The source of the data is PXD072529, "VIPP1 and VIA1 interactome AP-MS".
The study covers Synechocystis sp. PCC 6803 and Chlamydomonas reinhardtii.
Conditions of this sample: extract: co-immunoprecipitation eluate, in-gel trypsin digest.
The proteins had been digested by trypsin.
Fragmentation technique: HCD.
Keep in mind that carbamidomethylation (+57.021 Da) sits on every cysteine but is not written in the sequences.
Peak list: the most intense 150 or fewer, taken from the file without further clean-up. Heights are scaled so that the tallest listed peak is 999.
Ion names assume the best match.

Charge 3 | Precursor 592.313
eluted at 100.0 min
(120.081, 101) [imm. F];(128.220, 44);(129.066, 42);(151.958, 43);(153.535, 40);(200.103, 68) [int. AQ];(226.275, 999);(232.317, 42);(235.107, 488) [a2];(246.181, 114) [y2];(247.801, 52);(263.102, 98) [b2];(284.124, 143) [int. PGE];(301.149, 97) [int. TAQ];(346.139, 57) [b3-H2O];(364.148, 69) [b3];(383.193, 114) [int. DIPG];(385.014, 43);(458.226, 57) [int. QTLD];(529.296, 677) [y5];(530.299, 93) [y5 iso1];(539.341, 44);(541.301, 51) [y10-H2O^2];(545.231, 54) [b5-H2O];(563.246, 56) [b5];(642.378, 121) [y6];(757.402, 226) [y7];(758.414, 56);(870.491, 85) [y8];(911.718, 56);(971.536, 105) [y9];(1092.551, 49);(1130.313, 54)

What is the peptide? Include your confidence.
DFTAQIQTLDIPGEVK
Match confidence: 99%

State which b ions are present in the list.
b2, b3 and b5.

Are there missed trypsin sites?
The peptide contains none.